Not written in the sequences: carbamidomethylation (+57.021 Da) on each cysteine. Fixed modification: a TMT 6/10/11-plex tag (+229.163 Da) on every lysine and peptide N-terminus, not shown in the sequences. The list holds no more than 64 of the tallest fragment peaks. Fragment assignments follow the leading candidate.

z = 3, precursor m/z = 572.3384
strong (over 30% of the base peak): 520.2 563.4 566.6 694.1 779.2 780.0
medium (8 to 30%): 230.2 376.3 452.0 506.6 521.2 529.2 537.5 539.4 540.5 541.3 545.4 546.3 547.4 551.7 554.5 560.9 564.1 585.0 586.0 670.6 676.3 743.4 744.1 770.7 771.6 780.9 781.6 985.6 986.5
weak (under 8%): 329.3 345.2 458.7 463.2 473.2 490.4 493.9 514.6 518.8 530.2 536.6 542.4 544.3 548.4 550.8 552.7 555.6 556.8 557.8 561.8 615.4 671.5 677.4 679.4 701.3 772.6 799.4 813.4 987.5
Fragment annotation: y1 +K = 376.3; y2 +N = 490.4; y3 +G = 547.4; y4 +E = 676.3; y5 +H = 813.4; y6^2 +K = 586.0; y8^2 +SE = 694.1; b1 +V = 329.3; b3 +SE = 545.4; b4^2 +K = 452.0; b5^2 +H = 520.2; b6^2 +E = 585.0; b8^2 +GN = 670.6; prec-18^3 = 566.6; b3 M+1 = 546.3; y3 M+1 = 548.4; y4 M+1 = 677.4
Proposed sequence: VSEKHEGNK, probability 0.99
Modified residues: only the fixed ones
Formula: C66[13C]12H130N17[15N]3O22
Error: -2.8 ppm
Share of listed intensity explained: 30%
Cleavages seen: 7 of 8
Organism: Rattus norvegicus
Termini: one end was not made by the enzyme

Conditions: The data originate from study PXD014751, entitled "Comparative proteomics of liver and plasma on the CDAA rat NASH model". Taxon: Rattus norvegicus. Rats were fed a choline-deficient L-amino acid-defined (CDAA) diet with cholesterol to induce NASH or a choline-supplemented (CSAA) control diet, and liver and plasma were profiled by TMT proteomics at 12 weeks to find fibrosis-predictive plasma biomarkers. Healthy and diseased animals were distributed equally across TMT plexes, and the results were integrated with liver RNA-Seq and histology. Recorded for this sample: strain: Han Wistar (RjHan:WI); time: 12 weeks on diet; diet: CDAA and CSAA animals mixed in one TMT plex. The protease used was trypsin. Instrument: Orbitrap Fusion Lumos, CID. Fragment masses are of low resolution, good to about 0.5 m/z.